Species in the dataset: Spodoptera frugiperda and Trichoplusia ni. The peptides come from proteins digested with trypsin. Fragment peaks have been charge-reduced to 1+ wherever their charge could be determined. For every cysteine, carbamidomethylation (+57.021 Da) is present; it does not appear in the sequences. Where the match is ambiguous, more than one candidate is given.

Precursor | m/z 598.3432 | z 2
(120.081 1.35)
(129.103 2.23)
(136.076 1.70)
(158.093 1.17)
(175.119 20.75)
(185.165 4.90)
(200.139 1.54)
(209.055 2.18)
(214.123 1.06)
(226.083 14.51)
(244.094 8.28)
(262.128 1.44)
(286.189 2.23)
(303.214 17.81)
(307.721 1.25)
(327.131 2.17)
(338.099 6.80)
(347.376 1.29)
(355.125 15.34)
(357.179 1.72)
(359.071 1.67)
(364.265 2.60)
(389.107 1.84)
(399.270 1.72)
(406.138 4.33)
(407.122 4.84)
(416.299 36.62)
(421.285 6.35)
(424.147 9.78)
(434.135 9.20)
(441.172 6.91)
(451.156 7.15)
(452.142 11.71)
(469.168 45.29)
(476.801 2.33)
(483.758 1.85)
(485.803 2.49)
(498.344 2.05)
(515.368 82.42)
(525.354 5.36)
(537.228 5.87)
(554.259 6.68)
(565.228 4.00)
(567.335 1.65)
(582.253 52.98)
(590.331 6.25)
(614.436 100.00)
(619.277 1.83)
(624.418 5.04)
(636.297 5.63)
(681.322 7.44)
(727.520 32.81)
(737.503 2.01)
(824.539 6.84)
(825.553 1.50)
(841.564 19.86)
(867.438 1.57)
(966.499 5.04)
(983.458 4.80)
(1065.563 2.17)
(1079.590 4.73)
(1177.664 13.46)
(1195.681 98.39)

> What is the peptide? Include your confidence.
(-17.03)-QNENLVVIKR (99%)

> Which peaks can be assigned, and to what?
- y1, 175.119
- y2, 303.214
- y3, 416.299
- y4, 515.368
- y5, 614.436
- y5(2+), 307.721
- y6, 727.520
- y6(2+), 364.265
- y7, 841.564
- y7(2+), 421.285
- y8(2+), 485.803
- b2, 226.083
- b3, 355.125
- b4, 469.168
- b5, 582.253
- b6, 681.322
- y1-NH3, 158.093
- y2-NH3, 286.189
- y3-NH3, 399.270
- y4-NH3, 498.344
- y7-NH3, 824.539
- y8-H2O(2+), 476.801
- b2-NH3, 209.055
- b3-NH3, 338.099
- b4-H2O, 451.156
- b4-NH3, 452.142
- b5-NH3, 565.228
- a3, 327.131
- a4, 441.172
- a5, 554.259
- prec, 1195.681
- internal NE, 244.094
- internal ENL, 357.179